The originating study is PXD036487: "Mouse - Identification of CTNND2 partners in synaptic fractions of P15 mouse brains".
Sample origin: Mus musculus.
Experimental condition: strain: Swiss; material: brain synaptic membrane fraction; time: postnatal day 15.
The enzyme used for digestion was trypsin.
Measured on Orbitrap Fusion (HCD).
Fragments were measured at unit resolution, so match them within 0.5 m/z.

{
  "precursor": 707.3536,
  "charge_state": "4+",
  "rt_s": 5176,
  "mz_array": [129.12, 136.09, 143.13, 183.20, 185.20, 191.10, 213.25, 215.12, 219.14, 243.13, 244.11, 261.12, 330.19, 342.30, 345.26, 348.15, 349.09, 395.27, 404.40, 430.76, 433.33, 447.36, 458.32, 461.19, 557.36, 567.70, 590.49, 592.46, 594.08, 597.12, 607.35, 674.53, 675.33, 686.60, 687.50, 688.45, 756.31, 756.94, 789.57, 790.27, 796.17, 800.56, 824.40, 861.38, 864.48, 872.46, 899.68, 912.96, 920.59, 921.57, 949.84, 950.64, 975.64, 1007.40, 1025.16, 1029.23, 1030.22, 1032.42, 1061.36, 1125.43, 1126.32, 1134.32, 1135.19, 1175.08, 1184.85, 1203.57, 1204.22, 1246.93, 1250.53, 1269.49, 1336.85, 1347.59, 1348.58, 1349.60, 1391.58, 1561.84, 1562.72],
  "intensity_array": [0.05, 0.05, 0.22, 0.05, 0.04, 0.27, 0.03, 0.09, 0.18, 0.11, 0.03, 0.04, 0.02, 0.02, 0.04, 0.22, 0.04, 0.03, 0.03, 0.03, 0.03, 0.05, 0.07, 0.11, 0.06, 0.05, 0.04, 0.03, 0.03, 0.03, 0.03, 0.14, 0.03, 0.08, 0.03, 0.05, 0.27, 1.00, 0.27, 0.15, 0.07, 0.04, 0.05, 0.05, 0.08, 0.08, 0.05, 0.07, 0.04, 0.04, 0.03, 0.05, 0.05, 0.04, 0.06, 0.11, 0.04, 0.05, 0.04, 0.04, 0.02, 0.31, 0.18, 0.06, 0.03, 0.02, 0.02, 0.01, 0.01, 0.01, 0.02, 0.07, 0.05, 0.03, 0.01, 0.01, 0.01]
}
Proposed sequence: SMEIVPIGTTHVTLPAFGDHFEWNK
Assignment confidence: confident
Alternatives: none in contention
Formula: C130H192N32O37S | Mass error: +0.2 ppm | Matched intensity: 39% | Backbone bonds with an ion: 13 of 24 | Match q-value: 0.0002 | Neutral mass: 2825.385 Da | Order taken from the database: S1-M2, P6-I7, G8-V12, T13-L14, G18-D19, H20-E22, N24-K25
Peak identities:
1134.32	y20++
191.10	a2
756.31	y20+++
348.15	b3
219.14	b2
674.53	y11++
461.19	b4
243.13	y2-H2O
1029.23	y18++
215.12	y3-H2O++
864.48	y23-H2O+++ or y23-NH3+++
1347.59	y11
1032.42	y8
129.12	y1-H2O
1348.58	y11 13C
824.40	b16++
447.36	y3
261.12	y2
430.76	y6++
330.19	b3-H2O
1561.84	y13
1562.72	y13 13C
1250.53	y10